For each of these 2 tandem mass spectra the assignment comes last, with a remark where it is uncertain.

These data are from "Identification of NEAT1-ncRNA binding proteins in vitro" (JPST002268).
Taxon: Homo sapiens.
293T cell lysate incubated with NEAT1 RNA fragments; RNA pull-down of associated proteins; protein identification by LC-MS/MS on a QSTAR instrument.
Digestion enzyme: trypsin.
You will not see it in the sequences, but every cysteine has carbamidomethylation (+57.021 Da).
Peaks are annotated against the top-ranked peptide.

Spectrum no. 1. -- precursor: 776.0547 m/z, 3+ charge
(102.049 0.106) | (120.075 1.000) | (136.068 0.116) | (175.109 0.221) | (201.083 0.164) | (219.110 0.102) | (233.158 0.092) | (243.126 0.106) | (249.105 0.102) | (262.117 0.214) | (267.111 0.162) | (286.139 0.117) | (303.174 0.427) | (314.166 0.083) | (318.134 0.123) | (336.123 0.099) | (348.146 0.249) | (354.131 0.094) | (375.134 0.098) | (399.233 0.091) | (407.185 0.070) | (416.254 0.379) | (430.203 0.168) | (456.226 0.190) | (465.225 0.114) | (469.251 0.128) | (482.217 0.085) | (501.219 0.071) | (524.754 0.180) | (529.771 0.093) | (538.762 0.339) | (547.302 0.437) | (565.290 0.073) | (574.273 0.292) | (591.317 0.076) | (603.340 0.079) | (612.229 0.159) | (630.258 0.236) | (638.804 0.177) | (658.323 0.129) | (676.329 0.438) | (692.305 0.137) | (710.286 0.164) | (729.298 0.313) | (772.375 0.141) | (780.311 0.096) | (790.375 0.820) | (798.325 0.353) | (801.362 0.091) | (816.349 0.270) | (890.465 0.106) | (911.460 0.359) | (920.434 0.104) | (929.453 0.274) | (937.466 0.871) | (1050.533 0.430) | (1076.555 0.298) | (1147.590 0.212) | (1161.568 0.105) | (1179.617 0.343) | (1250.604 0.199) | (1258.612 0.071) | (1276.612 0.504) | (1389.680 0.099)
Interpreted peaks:
| m/z | ion |
|---|---|
| 303.17 | y2 |
| 416.25 | y3 |
| 547.30 | y4 |
| 676.33 | y5 |
| 790.38 | y6 |
| 937.47 | y7 |
| 1050.53 | y8 |
| 1179.62 | y9 |
| 1250.60 | y10 |
| 267.11 | b2 |
| 354.13 | b3 |
| 501.22 | b4 |
| 630.26 | b5 |
| 729.30 | b6 |
| 816.35 | b7 |
| 929.45 | b8 |
| 465.23 | b8^2 |
| 538.76 | b9^2 |
| 574.27 | b10^2 |
| 1276.61 | b11 |
| 638.80 | b11^2 |
| 1389.68 | b12 |
| 399.23 | y3-NH3 |
| 658.32 | y5-H2O |
| 772.38 | y6-H2O |
| 920.43 | y7-NH3 |
| 1161.57 | y9-H2O |
| 249.11 | b2-H2O |
| 336.12 | b3-H2O |
| 612.23 | b5-H2O |
| 798.33 | b7-H2O |
| 911.46 | b8-H2O |
| 456.23 | b8-H2O^2 |
| 529.77 | b9-H2O^2 |
| 565.29 | b10-H2O^2 |
| 1258.61 | b11-H2O |
| 219.11 | FA internal |
| 262.12 | FN internal |
| 375.13 | NEM internal |
Candidates: {"EHSFEVSLFAELFNEMLQR": "very strong"}

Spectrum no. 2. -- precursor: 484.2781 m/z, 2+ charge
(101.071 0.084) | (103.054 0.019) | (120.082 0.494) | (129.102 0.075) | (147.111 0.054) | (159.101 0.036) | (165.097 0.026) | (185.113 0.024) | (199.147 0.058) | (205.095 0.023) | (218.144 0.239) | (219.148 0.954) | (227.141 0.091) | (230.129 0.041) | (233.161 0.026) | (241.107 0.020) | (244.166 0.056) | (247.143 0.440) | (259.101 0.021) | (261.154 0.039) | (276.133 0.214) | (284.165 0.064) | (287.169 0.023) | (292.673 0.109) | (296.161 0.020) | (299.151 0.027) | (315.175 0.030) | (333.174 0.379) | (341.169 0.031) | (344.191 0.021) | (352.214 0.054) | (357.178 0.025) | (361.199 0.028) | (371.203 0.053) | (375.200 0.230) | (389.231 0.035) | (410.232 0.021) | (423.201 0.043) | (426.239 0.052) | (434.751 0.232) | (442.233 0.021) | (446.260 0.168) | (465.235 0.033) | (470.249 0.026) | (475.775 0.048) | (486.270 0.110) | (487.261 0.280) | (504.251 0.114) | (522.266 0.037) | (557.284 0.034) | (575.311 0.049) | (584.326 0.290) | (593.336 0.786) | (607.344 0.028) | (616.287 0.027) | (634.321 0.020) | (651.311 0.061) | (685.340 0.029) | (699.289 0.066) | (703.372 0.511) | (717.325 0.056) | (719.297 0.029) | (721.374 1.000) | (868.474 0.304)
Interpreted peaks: no assignments
Candidates: unknown